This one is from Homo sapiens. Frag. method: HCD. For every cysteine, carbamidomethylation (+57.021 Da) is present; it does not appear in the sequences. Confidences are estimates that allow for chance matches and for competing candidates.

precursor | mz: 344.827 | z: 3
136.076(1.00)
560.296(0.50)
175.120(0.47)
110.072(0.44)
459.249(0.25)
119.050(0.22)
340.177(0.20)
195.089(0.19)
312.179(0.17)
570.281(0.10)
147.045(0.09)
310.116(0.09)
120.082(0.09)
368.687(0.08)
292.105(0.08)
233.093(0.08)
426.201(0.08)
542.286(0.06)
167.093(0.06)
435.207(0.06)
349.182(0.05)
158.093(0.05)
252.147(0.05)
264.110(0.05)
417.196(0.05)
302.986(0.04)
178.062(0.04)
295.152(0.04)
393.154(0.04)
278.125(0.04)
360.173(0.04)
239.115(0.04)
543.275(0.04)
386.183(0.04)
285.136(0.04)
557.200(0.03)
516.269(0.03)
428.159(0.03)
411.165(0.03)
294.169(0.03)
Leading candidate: YN(+0.98)GHTFHR
Certainty: secure
Other contenders: -
Mods: deamidation on N2 | Share of listed intensity explained: 81% | Bonds covered: 6 of 7
Fragment matches:
175.120  y1
312.179  y2
459.249  y3
560.296  y4
349.182  y5^2
435.207  y7^2
158.093  y1-NH3
294.169  y2-H2O
295.152  y2-NH3
542.286  y4-H2O
543.275  y4-NH3
340.177  y5-H2O^2
368.687  y6-H2O^2
426.201  y7-H2O^2
557.200  b5-NH3
167.093  int(GH-CO)
195.089  int(GH)
239.115  int(HT)
285.136  int(FH)
310.116  int(N(+0.98)GH)
386.183  int(HTF)
411.165  int(N(+0.98)GHT)
110.072  Imm-H
120.082  Imm-F
136.076  Imm-Y